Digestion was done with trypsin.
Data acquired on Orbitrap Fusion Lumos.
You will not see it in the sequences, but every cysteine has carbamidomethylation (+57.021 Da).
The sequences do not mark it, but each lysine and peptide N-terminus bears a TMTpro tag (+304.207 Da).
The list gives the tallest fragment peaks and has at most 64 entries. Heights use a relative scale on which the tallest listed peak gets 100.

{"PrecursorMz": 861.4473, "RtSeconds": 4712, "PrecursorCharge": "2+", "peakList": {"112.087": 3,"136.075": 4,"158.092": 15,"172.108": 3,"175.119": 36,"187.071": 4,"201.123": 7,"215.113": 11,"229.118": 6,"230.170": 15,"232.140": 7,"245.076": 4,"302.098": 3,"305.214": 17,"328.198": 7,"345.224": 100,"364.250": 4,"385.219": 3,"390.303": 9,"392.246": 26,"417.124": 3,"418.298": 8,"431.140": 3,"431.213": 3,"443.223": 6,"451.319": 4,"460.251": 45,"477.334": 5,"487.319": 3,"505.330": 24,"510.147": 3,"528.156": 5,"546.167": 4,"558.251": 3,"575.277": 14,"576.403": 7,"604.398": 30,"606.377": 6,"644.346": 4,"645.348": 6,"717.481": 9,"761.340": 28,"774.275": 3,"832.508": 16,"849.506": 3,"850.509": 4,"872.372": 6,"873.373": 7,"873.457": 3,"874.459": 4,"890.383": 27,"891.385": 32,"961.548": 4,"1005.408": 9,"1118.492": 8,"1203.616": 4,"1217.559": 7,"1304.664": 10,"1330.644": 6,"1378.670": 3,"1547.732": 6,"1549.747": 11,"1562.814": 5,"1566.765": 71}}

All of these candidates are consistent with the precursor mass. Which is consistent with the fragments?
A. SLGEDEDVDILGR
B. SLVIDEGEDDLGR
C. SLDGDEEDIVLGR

Which one? B, SLVIDEGEDDLGR. Series b and y, matched ions: 7 for A, 17 for B and 7 for C.

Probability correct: 0.99
Peak identities:
y1 175.119
y2 232.140
y3 345.224
y4 460.251
y5 575.277
y7 761.340
y8 890.383
y9 1005.408
y10 1118.492
y11 1217.559
y12 1330.644
b1 392.246
b2 505.330
b3 604.398
b4 717.481
b5 832.508
b6 961.548
y1-NH3 158.092
y2-NH3 215.113
y3-NH3 328.198
y4-NH3 443.223
y5-NH3 558.251
y8-H2O 872.372
b2-H2O 487.319
a1 364.250
a2 477.334
a3 576.403
internal EG 187.071
internal ID-CO 201.123
internal ID 229.118
internal DE 245.076
internal DEG 302.098
internal GEDD 417.124
internal DEGE 431.140
immonium R-NH3 112.087
whole tag 305.214